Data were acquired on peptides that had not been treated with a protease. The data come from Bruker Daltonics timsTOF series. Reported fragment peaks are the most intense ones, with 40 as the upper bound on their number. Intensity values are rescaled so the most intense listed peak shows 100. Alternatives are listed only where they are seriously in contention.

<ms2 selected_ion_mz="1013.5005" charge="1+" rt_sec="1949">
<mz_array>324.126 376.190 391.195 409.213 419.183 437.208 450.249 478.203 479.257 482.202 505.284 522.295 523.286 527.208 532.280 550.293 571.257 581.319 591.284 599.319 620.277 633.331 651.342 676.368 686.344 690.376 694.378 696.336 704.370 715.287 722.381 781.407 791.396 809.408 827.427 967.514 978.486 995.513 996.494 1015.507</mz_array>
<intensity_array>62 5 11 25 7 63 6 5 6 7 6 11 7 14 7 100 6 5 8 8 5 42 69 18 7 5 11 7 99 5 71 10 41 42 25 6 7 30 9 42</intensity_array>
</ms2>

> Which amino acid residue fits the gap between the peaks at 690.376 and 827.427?
The two peaks differ by 137.051; this matches histidine (H), residue mass 137.059.

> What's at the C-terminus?
Tryptophan (W)

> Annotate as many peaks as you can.
- b3, 324.126
- a4, 409.213
- b4, 437.208
- int(DHLL), 479.257
- a5, 522.295
- b5-18, 532.280
- b5, 550.293
- b6-18, 633.331
- b6, 651.342
- y6, 690.376
- a7, 694.378
- b7-18, 704.370
- b7, 722.381
- a8, 781.407
- b8-18, 791.396
- b8, 809.408
- y7, 827.427

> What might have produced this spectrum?
ADHLLTASW - near certain

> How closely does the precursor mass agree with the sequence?
The m/z should be 1013.5051 in theory, so the error is -4.5 ppm.